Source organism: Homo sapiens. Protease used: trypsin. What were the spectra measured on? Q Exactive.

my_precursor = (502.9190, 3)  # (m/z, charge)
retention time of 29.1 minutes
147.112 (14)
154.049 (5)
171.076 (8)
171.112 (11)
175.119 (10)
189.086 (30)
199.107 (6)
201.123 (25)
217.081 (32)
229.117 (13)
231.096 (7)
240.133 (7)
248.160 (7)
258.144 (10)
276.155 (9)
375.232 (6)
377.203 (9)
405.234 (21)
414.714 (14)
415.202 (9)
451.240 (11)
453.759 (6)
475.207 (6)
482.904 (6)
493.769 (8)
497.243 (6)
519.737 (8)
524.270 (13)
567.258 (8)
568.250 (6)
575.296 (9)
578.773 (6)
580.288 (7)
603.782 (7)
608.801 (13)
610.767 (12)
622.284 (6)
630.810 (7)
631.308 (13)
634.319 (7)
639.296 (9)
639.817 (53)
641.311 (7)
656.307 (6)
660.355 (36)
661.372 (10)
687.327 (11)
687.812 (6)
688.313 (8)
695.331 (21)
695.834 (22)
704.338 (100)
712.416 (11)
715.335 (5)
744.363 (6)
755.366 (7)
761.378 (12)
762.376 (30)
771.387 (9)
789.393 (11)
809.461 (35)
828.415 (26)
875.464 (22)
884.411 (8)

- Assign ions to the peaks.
  147.11 (y1 +K), 276.16 (y2 +E), 377.20 (y3 +T), 524.27 (y4 +F), 639.30 (y5 +D), 497.24 (y8^2 +PEK), 575.30 (y9^2 +R), 639.82 (y10^2 +E), 704.34 (y11^2 +E), 229.12 (b2 +VE), 258.14 (y2-H2O), 630.81 (y10-H2O^2), 631.31 (y10-NH3^2), 695.33 (y11-H2O^2), 201.12 (a2), 695.83 (y11-H2O^2 M+1)

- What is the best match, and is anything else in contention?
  {"VEERPEKDFTEK": "firm"}

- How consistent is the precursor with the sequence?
  The calculated m/z is 502.9193, so the error is -0.7 ppm.

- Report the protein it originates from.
  Leucine-rich repeat flightless-interacting protein 1 (LRRFIP1, Q32MZ4), residues 84 to 95.